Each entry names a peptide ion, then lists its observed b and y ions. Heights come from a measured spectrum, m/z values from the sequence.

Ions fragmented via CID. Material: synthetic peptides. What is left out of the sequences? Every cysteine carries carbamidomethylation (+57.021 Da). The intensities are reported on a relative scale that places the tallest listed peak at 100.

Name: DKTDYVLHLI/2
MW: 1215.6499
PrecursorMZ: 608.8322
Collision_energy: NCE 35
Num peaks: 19
244.129 17 b_2
245.186 25 y_2
345.177 8 b_3
382.245 33 y_3
418.213 67 b_7²⁺
460.204 25 b_4
486.743 92 b_8²⁺
487.271 42 y_8²⁺
495.329 33 y_4
543.285 83 b_9²⁺
551.319 50 y_9²⁺
594.397 75 y_5
623.267 100 b_5
722.336 25 b_6
757.461 25 y_6
835.420 42 b_7
872.488 33 y_7
972.479 42 b_8
973.535 100 y_8

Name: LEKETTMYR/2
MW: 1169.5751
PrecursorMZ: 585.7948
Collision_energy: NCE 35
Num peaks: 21
175.119 6 y_1
243.134 8 b_2
301.163 3 b_5²⁺
336.163 5 y_5²⁺
338.182 15 y_2
371.229 19 b_3
400.684 2 y_6²⁺
417.207 1 b_7²⁺
464.731 6 y_7²⁺
469.223 19 y_3
498.739 1 b_8²⁺
500.271 16 b_4
529.253 25 y_8²⁺
570.270 47 y_4
601.319 4 b_5
671.318 86 y_5
702.367 5 b_6
800.361 100 y_6
833.407 12 b_7
928.456 4 y_7
996.471 13 b_8

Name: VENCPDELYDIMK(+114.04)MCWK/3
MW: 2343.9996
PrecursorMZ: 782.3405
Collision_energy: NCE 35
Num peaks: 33
229.118 5 b_2
333.192 2 y_2
343.161 3 b_3
433.704 2 y_5²⁺
493.223 6 y_3
499.224 5 y_6²⁺
503.192 8 b_4
555.766 6 y_7²⁺
600.245 1 b_5
613.280 4 y_8²⁺
624.263 14 y_4
694.812 5 y_9²⁺
715.272 3 b_6
751.354 5 y_10²⁺
815.875 3 y_11²⁺
844.314 2 b_7
861.379 1 b_13²⁺
866.401 9 y_5
873.388 3 y_12²⁺
921.915 100 y_13²⁺
957.398 5 b_8
997.442 9 y_6
1001.930 31 y_14²⁺
1006.915 4 b_15²⁺
1058.952 97 y_15²⁺
1110.526 5 y_7
1120.462 3 b_9
1123.473 7 y_16²⁺
1225.553 3 y_8
1235.489 4 b_10
1348.573 2 b_11
1388.616 1 y_9
1479.613 1 b_12

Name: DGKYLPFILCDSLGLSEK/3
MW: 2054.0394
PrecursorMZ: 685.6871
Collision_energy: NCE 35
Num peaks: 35
276.155 7 y_2
301.151 2 b_3
323.692 1 y_6²⁺
363.187 54 y_3
411.213 1 b_7²⁺
464.214 2 b_4
467.755 32 b_8²⁺
476.271 21 y_4
504.737 20 y_9²⁺
524.297 34 b_9²⁺
533.293 55 y_5
561.279 36 y_10²⁺
577.298 43 b_5
604.313 18 b_10²⁺
617.821 10 y_11²⁺
646.377 9 y_6
661.826 13 b_11²⁺
674.351 14 b_6
705.342 6 b_12²⁺
733.409 18 y_7
739.882 32 y_13²⁺
761.884 38 b_13²⁺
790.395 28 b_14²⁺
796.424 2 y_14²⁺
821.419 25 b_7
846.937 100 b_15²⁺
848.436 59 y_8
877.955 1 y_15²⁺
890.453 22 b_16²⁺
934.503 39 b_8
954.974 7 b_17²⁺
970.514 1 y_17²⁺
1008.467 52 y_9
1047.587 12 b_9
1121.551 13 y_10

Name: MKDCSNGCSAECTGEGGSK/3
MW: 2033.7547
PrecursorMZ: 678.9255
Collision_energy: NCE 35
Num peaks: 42
234.145 4 y_2
291.166 5 y_3
348.188 28 y_4
368.641 2 b_6²⁺
375.170 2 b_3
397.152 2 b_7²⁺
398.169 20 y_8²⁺
462.690 19 y_9²⁺
477.230 30 y_5
498.209 17 y_10²⁺
520.683 19 b_9²⁺
534.252 73 y_6
535.200 14 b_4
541.725 30 y_11²⁺
556.202 43 b_10²⁺
620.723 92 b_11²⁺
622.232 40 b_5
635.299 59 y_7
650.251 14 y_13²⁺
700.739 23 b_12²⁺
707.272 2 y_14²⁺
736.275 10 b_6
750.788 2 y_15²⁺
751.262 28 b_13²⁺
779.773 6 b_14²⁺
793.297 16 b_7
795.330 100 y_8
830.803 15 y_16²⁺
844.294 16 b_15²⁺
872.805 12 b_16²⁺
888.317 2 y_17²⁺
901.316 10 b_17²⁺
924.373 80 y_9
944.832 12 b_18²⁺
952.364 9 y_18²⁺
953.327 20 b_8
995.410 24 y_10
1040.359 10 b_9
1082.442 16 y_11
1111.396 11 b_10
1240.439 8 b_11
1242.473 2 y_12